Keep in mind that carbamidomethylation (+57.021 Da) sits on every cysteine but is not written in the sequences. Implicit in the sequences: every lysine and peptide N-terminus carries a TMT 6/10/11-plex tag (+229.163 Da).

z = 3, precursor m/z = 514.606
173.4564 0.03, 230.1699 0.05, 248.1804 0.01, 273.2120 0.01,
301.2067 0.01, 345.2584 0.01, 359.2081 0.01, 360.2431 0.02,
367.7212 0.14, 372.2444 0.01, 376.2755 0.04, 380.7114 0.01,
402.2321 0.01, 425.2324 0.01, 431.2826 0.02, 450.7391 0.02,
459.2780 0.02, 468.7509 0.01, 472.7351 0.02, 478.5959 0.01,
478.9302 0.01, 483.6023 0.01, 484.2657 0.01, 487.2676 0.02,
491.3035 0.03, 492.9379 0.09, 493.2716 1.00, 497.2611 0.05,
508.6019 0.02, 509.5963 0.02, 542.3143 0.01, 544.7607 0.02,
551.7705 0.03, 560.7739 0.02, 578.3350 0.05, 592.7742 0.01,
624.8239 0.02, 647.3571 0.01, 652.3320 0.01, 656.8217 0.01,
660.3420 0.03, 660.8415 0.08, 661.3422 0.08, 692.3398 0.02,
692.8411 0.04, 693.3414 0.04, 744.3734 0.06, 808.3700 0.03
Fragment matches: 376.2755 [y1 +K]; 491.3035 [y2 +D]; 578.3350 [y3 +S]; 367.7212 [y4(2+) +R]; 425.2324 [y5(2+) +N[+0.9840]]; 468.7509 [y6(2+) +S]; 301.2067 [b1 +A]; 372.2444 [b2 +A]; 459.2780 [b3 +S]; 693.3414 [b5 +M[+15.9949]S]; 808.3700 [b6 +N[+0.9840]]; 359.2081 [y4-NH3(2+)]; 542.3143 [b4-CH4SO]; 744.3734 [b6-CH4SO]; 273.2120 [a1]; 431.2826 [a3]; 493.2716 [precursor-CH4SO(3+)]; 508.6019 [precursor-H2O(3+)]; 230.1699 [tag ion]
Suggested sequence: AASM[+15.9949]SN[+0.9840]RSDK
Reliability: secure, 99%
Modified residues: oxidation on M4 and deamidation on N6 | Intensity explained: 67% | Backbone bonds with an ion: 9 of 9 | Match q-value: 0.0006 | Observed mass: 1540.796 Da | Order taken from the database: none

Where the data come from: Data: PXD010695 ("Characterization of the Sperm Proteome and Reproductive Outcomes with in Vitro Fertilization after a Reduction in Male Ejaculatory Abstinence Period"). Species of origin: Homo sapiens. Sample conditions: material: sperm from semen; clinical group: normal. Protein cleavage by trypsin. The fragmentation method was HCD, and the measurements were made on Orbitrap Fusion.